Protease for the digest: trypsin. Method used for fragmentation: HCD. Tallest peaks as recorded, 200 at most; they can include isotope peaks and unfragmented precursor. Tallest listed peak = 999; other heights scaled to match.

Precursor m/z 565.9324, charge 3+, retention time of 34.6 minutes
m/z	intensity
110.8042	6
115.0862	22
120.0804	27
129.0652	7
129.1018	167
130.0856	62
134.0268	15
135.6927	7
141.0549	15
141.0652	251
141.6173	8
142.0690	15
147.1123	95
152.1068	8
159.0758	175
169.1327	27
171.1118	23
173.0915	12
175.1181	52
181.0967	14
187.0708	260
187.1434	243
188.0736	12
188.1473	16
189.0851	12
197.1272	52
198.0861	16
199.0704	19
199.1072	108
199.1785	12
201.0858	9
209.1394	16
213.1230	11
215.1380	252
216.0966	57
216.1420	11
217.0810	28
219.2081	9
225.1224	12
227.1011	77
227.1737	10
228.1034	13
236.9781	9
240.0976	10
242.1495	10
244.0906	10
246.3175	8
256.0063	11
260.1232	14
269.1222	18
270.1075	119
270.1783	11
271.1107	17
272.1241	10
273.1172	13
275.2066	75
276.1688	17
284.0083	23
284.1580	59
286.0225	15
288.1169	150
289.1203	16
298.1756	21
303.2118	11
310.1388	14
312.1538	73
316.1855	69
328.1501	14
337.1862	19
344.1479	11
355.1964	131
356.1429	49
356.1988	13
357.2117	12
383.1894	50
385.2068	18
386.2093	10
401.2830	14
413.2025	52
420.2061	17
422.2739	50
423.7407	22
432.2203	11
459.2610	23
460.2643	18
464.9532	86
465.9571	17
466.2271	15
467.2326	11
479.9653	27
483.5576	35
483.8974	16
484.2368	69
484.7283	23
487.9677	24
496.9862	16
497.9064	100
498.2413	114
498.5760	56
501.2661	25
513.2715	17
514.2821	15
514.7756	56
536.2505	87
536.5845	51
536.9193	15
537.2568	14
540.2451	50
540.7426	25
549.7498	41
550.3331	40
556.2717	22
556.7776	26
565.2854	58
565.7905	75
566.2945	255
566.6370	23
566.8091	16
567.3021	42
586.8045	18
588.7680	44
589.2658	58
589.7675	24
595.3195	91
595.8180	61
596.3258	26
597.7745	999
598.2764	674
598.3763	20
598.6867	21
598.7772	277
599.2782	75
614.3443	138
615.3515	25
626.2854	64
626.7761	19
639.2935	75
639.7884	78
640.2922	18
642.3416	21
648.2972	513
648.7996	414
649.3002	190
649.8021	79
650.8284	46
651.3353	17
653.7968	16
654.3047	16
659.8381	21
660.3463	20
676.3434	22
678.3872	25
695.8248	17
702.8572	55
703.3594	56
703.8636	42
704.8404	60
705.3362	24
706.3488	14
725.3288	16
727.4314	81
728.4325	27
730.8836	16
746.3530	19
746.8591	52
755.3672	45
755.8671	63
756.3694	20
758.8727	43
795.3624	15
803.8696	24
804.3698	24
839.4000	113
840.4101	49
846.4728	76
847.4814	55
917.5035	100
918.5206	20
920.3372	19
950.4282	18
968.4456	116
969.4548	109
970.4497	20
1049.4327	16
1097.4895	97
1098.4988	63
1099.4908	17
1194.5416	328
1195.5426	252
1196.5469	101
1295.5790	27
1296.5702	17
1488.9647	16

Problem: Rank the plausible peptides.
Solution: ADTLTPEEC[Carbamidomethyl]Q[Deamidated]QFKK
Assignment confidence: good, 95%
Alternative assignments: ADTLTPEEC[Carbamidomethyl]QQ[Deamidated]FKK (speculative, 5%)
Too few site-determining ions to place the modification firmly.

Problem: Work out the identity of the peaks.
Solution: 120.0804 F immonium; 129.1018 y1-H2O; 130.0856 y1-NH3; 147.1123 y1; 159.0758 a2; 171.1118 int. TP-CO; 181.0967 int. TP-H2O; 187.0708 b2; 187.1434 int. TL-CO; 188.0736 b2 M+1; 188.1473 int. TL-CO M+1; 189.0851 int. DT-CO; 197.1272 int. TL-H2O; 199.0704 int. DT-H2O; 199.1072 int. TP; 215.1380 int. TL; 216.1420 int. TL M+1; 217.0810 int. DT; 227.1011 int. PE; 228.1034 int. PE M+1; 260.1232 a3; 270.1075 b3-H2O; 271.1107 b3-H2O M+1; 275.2066 y2; 276.1688 int. FK; 288.1169 b3; 289.1203 b3 M+1; 298.1756 int. TLT-H2O; 310.1388 int. TPE-H2O; 316.1855 int. TLT; 328.1501 int. TPE; 356.1429 int. PEE; 383.1894 b4-H2O; 420.2061 y6^2; 422.2739 y3; 484.2368 b5-H2O; 484.7283 y7^2; 540.2451 y8-H2O^2; 540.7426 y8-H2O^2 M+1; 550.3331 y4; 588.7680 y9-H2O^2; 589.2658 y9-NH3^2; 589.7675 y9-NH3^2 M+1; 597.7745 y9^2; 598.2764 y9^2 M+1; 598.7772 y9^2 M+2; 599.2782 y9^2 M+3; 639.2935 y10-H2O^2; 639.7884 y10-NH3^2; 640.2922 y10-NH3^2 M+1; 648.2972 y10^2; 648.7996 y10^2 M+1; 649.3002 y10^2 M+2; 649.8021 y10^2 M+3; 704.8404 y11^2; 705.3362 y11^2 M+1; 746.3530 y12-H2O^2; 755.3672 y12^2; 755.8671 y12^2 M+1; 756.3694 y12^2 M+2; 803.8696 y13-H2O^2; 804.3698 y13-H2O^2 M+1; 839.4000 y6; 840.4101 y6 M+1; 950.4282 y7-H2O; 968.4456 y7; 969.4548 y7 M+1; 970.4497 y7 M+2; 1097.4895 y8; 1098.4988 y8 M+1; 1194.5416 y9; 1195.5426 y9 M+1; 1196.5469 y9 M+2; 1295.5790 y10

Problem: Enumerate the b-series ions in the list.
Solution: b2 and b3.